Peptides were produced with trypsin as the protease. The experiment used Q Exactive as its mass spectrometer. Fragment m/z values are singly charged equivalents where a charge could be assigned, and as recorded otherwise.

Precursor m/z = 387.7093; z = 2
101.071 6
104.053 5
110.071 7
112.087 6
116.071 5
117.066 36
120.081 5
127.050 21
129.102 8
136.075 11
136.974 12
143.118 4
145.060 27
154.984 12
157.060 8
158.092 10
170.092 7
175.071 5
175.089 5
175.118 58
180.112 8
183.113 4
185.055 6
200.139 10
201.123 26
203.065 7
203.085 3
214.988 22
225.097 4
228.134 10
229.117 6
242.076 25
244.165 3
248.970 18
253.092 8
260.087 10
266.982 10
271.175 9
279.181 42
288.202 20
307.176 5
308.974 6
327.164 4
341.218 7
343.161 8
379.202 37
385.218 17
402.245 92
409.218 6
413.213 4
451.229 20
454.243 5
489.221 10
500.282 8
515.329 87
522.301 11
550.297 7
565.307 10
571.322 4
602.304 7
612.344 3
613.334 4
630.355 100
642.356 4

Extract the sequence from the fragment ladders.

Converting the precursor at m/z 387.7093 (2+) to neutral mass gives 773.404 Da.

For the y series, read from the C-terminus and start from water plus a proton (19.018):
y1 175.118: +156.100 = R
y2 288.202: +113.084 = L/I
y3 402.245: +114.043 = N
y4 515.329: +113.084 = L/I
y5 630.355: +115.026 = D
What is left from the last y ion to MH+: 144.06 = possibly G + S (order not shown)

b-ion ladder, read starting at the N-terminus, from a single proton (1.007):
b2 145.060: +144.053 = possibly G + S (order not shown)
b3 260.087: +115.027 = D

Together the steps give {144.053}DLNLR, with each open stretch written as its mass. Read L as L or I.

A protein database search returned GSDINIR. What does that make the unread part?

- GS: calculated 144.053, observed 144.053
Peptide mass: 773.403 Da (calculated).

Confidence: almost certain
Ion assignments:
y1	175.118
y2	288.202
y3	402.245
y4	515.329
y5	630.355
b2	145.060
b3	260.087
y1-NH3	158.092
y2-NH3	271.175
y3-NH3	385.218
y5-H2O	612.344
y5-NH3	613.334
b2-H2O	127.050
b3-H2O	242.076
a2	117.066
int(SD-CO)	175.071
int(SD-H2O)	185.055
int(IN-CO)	200.139
int(DI-CO)	201.123
int(SD)	203.065
int(IN)	228.134
int(DI)	229.117
int(INI)	341.218
int(DIN)	343.161
imm. R-NH3	112.087